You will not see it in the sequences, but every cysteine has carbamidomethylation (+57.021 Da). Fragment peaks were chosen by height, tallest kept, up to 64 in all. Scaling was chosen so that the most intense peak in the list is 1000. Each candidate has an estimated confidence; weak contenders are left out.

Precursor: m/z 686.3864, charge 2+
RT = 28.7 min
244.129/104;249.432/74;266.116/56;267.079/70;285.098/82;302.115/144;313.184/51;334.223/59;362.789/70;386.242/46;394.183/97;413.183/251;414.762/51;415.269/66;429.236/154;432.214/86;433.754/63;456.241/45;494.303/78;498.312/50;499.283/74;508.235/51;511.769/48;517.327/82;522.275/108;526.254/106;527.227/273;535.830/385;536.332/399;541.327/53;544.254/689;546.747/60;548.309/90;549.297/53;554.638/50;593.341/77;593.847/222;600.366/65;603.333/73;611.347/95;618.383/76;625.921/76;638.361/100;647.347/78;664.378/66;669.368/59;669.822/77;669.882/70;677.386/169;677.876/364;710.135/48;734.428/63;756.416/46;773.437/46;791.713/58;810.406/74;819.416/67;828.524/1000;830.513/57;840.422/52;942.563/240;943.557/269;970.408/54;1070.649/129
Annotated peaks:
y5: 517.327
y6: 618.383
y8: 828.524
y8²⁺: 414.762
y9: 942.563
y10: 1070.649
y10²⁺: 535.830
y11²⁺: 593.341
b2: 302.115
b4: 544.254
y4-H2O: 386.242
y6-H2O: 600.366
b3-NH3: 413.183
b4-NH3: 527.227
b9-NH3²⁺: 511.769
prec-H2O²⁺: 677.386
prec-NH3²⁺: 677.876
int. DK: 244.129
y10²⁺+i: 536.332
Leading candidate: WDKNPLTLASVK 99%
Modified residues: none | Formula: C63H102N16O18 | Theoretical neutral mass: 1370.7558 Da | Bond coverage: 6 of 11 | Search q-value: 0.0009 | Protein match: Uncharacterized protein (JEQ12_017346, A0A6P3YJM8) | Stretches of unproven order: P5-L6, L8-K12

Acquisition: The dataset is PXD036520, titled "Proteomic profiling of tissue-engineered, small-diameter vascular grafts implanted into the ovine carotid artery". Derived from Ovis aries. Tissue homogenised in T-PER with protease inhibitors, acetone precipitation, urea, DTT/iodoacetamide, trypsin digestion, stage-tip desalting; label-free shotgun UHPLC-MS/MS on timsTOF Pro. The proteins were cleaved with trypsin. Acquisition instrument: timsTOF Pro.